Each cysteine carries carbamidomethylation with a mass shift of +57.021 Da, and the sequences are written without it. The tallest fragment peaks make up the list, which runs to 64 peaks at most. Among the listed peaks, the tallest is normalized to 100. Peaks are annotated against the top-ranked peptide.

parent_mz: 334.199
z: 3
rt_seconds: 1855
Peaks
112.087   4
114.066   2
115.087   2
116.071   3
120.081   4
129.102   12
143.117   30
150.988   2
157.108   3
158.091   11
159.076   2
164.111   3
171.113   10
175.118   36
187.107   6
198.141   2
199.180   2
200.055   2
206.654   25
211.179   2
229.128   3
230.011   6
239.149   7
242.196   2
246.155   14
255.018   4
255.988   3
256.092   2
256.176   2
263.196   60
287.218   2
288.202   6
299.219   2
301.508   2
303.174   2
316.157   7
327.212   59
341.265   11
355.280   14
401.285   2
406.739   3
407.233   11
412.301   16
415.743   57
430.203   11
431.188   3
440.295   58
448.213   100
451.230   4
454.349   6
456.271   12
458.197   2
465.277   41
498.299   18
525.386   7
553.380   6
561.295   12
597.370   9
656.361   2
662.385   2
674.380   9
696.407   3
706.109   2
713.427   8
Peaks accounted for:
112.087 → immonium R-NH3
143.117 → a1
157.108 → y1-H2O
158.091 → y1-NH3
159.076 → int(SA)
164.111 → b2++
171.113 → b1
175.118 → y1
229.128 → y2-NH3
246.155 → y2
299.219 → a2
316.157 → y3-NH3
327.212 → b2
406.739 → y7-H2O++
407.233 → y7-NH3++
412.301 → a3
415.743 → y7++
430.203 → y4-H2O
431.188 → y4-NH3
440.295 → b3
448.213 → y4
498.299 → int(RIID)
525.386 → a4
553.380 → b4
561.295 → y5
656.361 → y6-H2O
674.380 → y6
Best match: [Acetyl]-KRIIDSAR
How sure: 99%
Monoisotopic mass: 999.5825 Da
Bonds covered: 6 of 7
Source protein: 14-3-3 protein sigma (SFN, P31947)
Protein's organism: Homo sapiens

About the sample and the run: This one is from Homo sapiens. The protease here was trypsin. Fragmentation technique: HCD.